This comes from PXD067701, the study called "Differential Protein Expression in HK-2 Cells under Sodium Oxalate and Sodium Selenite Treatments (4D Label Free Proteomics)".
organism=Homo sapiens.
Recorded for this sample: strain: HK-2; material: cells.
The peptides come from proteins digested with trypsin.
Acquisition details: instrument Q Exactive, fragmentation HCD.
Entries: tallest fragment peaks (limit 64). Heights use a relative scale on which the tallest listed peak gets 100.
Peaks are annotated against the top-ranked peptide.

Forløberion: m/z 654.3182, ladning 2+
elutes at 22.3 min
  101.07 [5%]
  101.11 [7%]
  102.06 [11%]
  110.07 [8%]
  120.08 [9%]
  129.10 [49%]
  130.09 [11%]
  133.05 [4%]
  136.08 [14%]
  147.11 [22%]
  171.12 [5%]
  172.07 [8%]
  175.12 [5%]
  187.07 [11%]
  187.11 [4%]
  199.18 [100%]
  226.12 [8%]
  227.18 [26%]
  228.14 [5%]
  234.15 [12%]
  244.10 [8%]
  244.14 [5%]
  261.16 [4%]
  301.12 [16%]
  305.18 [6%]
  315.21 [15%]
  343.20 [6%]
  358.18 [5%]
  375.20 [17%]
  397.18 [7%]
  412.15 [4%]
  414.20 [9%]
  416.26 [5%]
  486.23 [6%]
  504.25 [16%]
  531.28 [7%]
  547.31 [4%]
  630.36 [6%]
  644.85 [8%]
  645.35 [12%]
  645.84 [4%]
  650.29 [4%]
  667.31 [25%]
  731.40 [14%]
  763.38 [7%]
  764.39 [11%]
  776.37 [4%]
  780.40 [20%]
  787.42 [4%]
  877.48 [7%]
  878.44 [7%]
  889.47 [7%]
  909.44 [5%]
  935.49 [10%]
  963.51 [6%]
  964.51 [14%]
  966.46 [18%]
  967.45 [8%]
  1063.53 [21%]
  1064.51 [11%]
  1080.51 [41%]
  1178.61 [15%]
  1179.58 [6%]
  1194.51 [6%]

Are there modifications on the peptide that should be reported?
Nope.

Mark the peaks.
K immonium (101.11), a(1) (102.06), F immonium (120.08), y(1)-18 (129.10), y(1)-17 (130.09), y(1) (147.11), b(2) (187.07), b(3) (244.10), y(3) (315.21), b(5)-18 (412.15), y(4) (416.26), y(6) (630.36), y(7) (731.40), y(9) (935.49)

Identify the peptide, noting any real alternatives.
#1 EGGEGFTVDTPAK - 99%

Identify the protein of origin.
Biorientation of chromosomes in cell division protein 1-like 1 (BOD1L1, Q8NFC6), residues 1345 to 1357.

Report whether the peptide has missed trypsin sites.
The peptide contains none.